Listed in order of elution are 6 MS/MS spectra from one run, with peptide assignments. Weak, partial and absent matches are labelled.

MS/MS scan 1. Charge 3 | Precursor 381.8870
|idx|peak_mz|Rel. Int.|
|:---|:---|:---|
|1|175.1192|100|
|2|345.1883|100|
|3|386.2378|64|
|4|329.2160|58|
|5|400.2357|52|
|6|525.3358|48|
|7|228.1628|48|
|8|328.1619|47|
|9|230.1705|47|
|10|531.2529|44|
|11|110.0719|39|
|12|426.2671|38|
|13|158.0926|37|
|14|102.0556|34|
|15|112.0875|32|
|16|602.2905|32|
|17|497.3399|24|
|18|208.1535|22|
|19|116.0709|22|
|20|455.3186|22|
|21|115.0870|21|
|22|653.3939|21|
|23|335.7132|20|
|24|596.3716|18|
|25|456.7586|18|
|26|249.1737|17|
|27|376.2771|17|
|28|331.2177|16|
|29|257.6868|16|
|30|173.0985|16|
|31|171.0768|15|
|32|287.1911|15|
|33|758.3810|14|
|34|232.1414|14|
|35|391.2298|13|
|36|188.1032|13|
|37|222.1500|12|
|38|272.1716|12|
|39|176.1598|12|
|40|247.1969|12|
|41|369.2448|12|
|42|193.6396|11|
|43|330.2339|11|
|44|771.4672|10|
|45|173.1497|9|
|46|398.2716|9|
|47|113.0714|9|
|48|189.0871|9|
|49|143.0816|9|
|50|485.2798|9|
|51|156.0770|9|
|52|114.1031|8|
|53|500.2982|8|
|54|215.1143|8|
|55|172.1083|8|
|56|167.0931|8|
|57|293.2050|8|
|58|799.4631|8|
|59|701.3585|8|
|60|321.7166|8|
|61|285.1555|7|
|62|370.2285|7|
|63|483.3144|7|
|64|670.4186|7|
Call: no confident match

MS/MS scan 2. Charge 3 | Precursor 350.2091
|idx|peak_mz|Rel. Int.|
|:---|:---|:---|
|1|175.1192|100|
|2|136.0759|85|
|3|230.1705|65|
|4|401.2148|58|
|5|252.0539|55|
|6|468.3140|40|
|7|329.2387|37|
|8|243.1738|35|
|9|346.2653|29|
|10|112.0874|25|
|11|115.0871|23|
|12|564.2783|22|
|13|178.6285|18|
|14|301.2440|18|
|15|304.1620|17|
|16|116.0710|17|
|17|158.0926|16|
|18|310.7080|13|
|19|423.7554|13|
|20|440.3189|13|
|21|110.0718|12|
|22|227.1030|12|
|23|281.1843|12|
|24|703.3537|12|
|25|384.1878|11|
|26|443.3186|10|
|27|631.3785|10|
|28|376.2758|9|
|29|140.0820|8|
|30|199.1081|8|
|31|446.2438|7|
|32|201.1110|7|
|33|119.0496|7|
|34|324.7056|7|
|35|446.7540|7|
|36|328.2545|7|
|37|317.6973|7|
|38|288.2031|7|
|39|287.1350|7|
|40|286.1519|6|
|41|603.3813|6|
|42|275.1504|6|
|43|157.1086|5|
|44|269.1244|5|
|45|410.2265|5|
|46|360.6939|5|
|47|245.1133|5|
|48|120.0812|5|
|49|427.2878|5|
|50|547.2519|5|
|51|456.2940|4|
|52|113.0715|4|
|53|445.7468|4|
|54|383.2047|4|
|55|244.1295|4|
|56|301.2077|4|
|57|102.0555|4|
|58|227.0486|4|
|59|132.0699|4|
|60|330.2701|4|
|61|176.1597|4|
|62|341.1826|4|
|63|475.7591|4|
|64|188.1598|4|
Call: no peptide assigned

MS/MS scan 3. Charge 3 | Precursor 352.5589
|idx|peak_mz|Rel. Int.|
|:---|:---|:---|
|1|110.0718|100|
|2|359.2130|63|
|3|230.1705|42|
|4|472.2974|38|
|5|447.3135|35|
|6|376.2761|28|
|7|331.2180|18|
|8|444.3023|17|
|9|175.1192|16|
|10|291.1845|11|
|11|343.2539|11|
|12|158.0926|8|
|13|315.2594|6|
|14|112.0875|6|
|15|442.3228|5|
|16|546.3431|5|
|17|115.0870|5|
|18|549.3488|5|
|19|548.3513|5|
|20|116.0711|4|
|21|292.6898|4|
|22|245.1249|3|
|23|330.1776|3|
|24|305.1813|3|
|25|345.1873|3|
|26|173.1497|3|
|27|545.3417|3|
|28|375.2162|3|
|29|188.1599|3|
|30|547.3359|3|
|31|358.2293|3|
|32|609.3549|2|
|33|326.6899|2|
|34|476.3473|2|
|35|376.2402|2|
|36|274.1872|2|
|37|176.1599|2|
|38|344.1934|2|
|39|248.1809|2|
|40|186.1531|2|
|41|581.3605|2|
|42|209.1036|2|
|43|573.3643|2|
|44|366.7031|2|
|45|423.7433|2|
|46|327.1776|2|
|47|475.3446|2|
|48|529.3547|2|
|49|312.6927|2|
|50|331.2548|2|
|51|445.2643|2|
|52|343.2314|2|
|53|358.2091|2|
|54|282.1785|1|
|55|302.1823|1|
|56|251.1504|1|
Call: no confident match

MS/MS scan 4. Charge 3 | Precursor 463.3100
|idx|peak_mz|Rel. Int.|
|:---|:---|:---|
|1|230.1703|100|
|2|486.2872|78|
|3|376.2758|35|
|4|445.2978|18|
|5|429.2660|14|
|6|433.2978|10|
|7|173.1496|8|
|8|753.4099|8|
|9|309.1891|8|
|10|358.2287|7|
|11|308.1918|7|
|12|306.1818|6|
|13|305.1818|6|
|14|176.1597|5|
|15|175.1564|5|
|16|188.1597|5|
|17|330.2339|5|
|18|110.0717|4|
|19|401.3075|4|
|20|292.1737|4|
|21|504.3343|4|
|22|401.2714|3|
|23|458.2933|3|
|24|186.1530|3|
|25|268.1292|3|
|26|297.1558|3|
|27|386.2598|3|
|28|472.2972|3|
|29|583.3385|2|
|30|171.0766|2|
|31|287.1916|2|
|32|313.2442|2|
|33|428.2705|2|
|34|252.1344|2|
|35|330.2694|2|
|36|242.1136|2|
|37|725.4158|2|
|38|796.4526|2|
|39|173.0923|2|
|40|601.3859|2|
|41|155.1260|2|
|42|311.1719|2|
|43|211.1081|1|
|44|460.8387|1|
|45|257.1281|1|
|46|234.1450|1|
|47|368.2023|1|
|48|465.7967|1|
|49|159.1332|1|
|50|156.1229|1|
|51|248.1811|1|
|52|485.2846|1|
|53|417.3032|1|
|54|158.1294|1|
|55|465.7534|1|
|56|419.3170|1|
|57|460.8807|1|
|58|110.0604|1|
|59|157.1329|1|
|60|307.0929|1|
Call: none found

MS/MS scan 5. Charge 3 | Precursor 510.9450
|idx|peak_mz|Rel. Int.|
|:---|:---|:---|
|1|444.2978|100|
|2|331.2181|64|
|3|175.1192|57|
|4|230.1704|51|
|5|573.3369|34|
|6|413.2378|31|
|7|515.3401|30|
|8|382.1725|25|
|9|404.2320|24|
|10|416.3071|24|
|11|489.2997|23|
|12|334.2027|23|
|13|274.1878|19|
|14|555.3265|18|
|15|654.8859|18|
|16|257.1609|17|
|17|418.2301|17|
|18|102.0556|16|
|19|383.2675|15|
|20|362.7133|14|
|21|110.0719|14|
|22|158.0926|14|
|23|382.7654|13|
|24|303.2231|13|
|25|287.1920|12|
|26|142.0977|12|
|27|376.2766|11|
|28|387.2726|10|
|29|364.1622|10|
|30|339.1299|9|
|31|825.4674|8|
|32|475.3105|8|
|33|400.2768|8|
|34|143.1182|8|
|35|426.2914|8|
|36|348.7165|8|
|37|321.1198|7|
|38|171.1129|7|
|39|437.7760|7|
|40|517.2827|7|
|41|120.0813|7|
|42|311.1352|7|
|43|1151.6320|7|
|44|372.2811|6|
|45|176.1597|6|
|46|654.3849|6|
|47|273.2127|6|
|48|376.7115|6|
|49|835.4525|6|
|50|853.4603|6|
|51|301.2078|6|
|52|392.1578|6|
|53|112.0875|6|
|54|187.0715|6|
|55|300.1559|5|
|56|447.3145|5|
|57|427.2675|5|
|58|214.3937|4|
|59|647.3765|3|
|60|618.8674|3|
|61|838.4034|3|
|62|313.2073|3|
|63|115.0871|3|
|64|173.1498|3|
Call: unknown

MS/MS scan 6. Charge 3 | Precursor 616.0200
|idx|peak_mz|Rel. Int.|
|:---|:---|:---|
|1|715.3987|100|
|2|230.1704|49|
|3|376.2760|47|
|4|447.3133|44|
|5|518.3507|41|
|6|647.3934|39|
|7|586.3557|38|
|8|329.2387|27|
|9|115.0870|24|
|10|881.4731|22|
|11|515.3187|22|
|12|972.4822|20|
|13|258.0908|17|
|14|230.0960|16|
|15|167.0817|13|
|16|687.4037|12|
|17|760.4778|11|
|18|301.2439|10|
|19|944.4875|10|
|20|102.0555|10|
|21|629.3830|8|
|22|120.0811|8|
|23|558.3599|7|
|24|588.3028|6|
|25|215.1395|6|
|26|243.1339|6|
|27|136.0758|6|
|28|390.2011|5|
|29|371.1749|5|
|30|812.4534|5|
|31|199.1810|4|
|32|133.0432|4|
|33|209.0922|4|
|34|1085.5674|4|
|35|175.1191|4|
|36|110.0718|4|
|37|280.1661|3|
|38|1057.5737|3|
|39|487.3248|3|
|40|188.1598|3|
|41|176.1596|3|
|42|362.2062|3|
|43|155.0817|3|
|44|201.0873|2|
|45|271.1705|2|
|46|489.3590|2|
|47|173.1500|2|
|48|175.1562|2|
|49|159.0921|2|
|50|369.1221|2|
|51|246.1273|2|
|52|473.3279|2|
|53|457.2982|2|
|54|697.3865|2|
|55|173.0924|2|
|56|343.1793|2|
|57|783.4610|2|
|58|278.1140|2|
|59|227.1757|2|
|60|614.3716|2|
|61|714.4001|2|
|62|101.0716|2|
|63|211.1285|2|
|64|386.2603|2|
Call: unassigned

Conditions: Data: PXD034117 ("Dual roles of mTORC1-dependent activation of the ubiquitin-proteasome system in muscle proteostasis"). This one is from Mus musculus. The sample: material: skeletal muscle. enzyme=trypsin. MS instrument: Q Exactive HF.